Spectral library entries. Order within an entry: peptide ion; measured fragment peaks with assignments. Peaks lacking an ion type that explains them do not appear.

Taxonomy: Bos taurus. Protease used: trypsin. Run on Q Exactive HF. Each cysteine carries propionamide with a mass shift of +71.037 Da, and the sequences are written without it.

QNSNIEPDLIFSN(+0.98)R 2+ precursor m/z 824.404
120.081 17 imm F
175.119 43 y1
226.081 19 b2-17
229.119 11 int. DL
243.109 17 b2
427.159 28 b4-17
524.243 22 y4
540.242 40 b5-17
750.411 26 y6
815.389 46 precursor-18^2
815.900 31 precursor-17^2
962.496 100 y8
1091.540 51 y9
1204.609 16 y10
1405.711 22 y12
Chance of being right: 98%

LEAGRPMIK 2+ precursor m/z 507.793
84.045 2 imm E-18
84.081 11 imm K-17
86.097 100 imm L/I
102.055 6 imm E
129.103 14 y1-18
130.087 15 y1-17
147.113 24 y1
215.139 51 a2
243.134 33 b2
260.198 5 y2
285.166 3 int. AGR
314.170 3 b3
378.197 3 b7^2
386.729 12 y7^2
442.247 4 y8-18^2
451.252 10 y8^2
488.288 3 y4
527.293 5 b5
701.412 10 y6
727.390 4 a7
755.390 12 b7
772.450 48 y7
840.471 8 a8
850.463 1 b8-18
868.469 9 b8
883.485 3 y8-18
884.472 2 y8-17
901.499 15 y8
Chance of being right: 99%

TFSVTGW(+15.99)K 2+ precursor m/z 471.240
72.081 19 imm V
74.061 28 a1
84.081 16 imm K-17
120.081 32 imm F
129.102 15 y1-18
130.086 5 y1-17
147.113 10 y1
159.076 3 int. TG
159.091 4 imm W
159.114 4 int. SV-28
187.108 3 int. SV
201.123 5 int. VT
221.129 100 a2
249.123 16 b2
318.143 5 b3-18
336.155 3 b3
338.177 3 y6-18^2
349.184 2 y2
462.233 3 precursor-18^2
462.729 2 precursor-17^2
507.253 8 y4
606.326 4 y5
675.336 4 y6-18
693.355 25 y6
Chance of being right: 90%

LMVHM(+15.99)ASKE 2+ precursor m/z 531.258
84.045 4 imm E-18
84.081 17 imm K-17
86.097 100 imm L/I
102.055 14 imm E
110.071 22 imm H
130.050 5 y1-18
148.060 23 y1
198.123 7 int. SK-18
209.142 4 int. VH-28
216.134 15 int. SK
217.137 73 a2
219.082 4 int. M(+15.99)A
237.133 6 int. VH
245.132 72 b2
276.157 13 y2
327.663 14 y6-64^2
344.201 4 b3
359.664 25 y6^2
363.186 7 y3
377.197 12 y7-64^2
384.171 6 int. VHM(+15.99)
409.196 23 y7^2
434.219 8 y4
442.719 6 y8-64^2
453.263 8 a4
455.208 6 int. VHM(+15.99)A
474.718 19 y8^2
481.257 13 b4
499.260 31 precursor-64^2
517.263 9 y5-64
522.259 5 precursor-18^2
522.748 4 precursor-17^2
581.260 17 y5
654.317 16 y6-64
699.333 8 b6
718.316 32 y6
753.385 11 y7-64
768.344 7 b7-18
786.364 12 b7
817.386 27 y7
884.431 5 y8-64
Chance of being right: 99%